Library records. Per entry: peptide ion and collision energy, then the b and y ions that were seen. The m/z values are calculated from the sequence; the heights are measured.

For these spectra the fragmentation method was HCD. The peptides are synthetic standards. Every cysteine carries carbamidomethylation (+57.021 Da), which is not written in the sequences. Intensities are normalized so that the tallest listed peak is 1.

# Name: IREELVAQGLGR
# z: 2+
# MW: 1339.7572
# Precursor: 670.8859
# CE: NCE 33
Ion m/z	norm. int.	annotation
175.119	0.69	y_1
232.140	0.14	y_2
270.192	0.38	b_2
345.224	0.07	y_3
399.235	0.21	b_3
402.246	0.28	y_4
470.267	0.07	b_8^2+
498.777	0.14	b_9^2+
528.278	0.48	b_4
530.305	0.24	y_5
601.342	0.62	y_6
614.344	0.41	y_11^2+
641.362	0.31	b_5
700.410	0.55	y_7
740.430	0.41	b_6
811.467	0.34	b_7
813.494	0.72	y_8
939.526	0.24	b_8
942.537	0.41	y_9
996.547	0.31	b_9
1071.579	1.00	y_10
1109.631	0.21	b_10
1166.653	0.24	b_11

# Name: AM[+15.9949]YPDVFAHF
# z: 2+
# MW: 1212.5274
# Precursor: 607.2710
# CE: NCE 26
Ion m/z	norm. int.	annotation
166.086	0.10	y_1
219.080	0.66	b_2
303.145	0.12	y_2
374.182	0.04	y_3
382.143	0.29	b_3
416.703	0.06	y_7^2+
498.235	0.21	y_8^2+
521.251	0.09	y_4
524.732	0.02	b_9^2+
571.752	0.05	y_9^2+
620.319	0.07	y_5
693.291	0.03	b_6
735.346	0.06	y_6
832.399	1.00	y_7
995.462	0.78	y_8

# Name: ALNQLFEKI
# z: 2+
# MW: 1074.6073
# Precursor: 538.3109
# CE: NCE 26
Ion m/z	norm. int.	annotation
132.102	0.08	y_1
185.128	0.40	b_2
260.197	0.31	y_2
299.171	0.11	b_3
389.239	0.14	y_3
427.230	0.14	b_4
446.250	0.20	y_7^2+
472.764	0.05	b_8^2+
502.792	0.09	y_8^2+
536.308	0.37	y_4
540.314	0.16	b_5
649.392	0.29	y_5
687.382	0.07	b_6
777.451	0.19	y_6
816.425	0.13	b_7
891.493	1.00	y_7
944.520	0.06	b_8
1004.578	0.03	y_8

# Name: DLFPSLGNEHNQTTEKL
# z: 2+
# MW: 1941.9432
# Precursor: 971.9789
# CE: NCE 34
Ion m/z	norm. int.	annotation
229.118	1.00	b_2
260.197	0.48	y_2
376.187	0.20	b_3
389.239	0.07	y_3
473.239	0.04	b_4
490.287	0.13	y_4
560.271	0.03	b_5
591.335	0.13	y_5
635.805	0.08	y_11^2+
692.347	0.08	y_12^2+
719.393	0.04	y_6
735.863	0.06	y_13^2+
784.389	0.49	y_14^2+
833.436	0.21	y_7
857.923	0.10	y_15^2+
970.495	0.20	y_8
1099.538	0.08	y_9
1213.581	0.04	y_10
1270.602	0.20	y_11
1567.771	0.06	y_14